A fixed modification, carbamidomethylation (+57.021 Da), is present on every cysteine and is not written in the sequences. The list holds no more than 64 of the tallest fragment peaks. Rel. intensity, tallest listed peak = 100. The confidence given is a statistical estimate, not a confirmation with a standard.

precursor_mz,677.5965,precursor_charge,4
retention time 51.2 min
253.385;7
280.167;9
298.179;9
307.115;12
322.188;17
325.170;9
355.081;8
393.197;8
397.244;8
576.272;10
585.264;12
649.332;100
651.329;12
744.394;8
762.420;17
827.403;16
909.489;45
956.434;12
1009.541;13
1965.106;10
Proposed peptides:
* AANQAELEEIAFDPSLVFIPTEFR (prob. 90%)
Precursor mass error: +1.0 ppm
Explained intensity: 70%
Backbone bonds with an ion: 6 of 23
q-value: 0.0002
Neutral mass: 2706.357 Da
Assigned peaks:
ion	m/z
int. PSL-H2O	280.167
int. PSL	298.179
y2	322.188
y5 2+	325.170
int. PSLV	397.244
b6	585.264
y5	649.332
y6	762.420
y7	909.489
b9	956.434

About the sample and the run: The sample analysed here came from Sus scrofa domesticus. The sample: material: decellularized heart extracellular matrix hydrogel. The enzyme used for digestion was trypsin. Acquisition details: instrument Q Exactive HF, fragmentation HCD.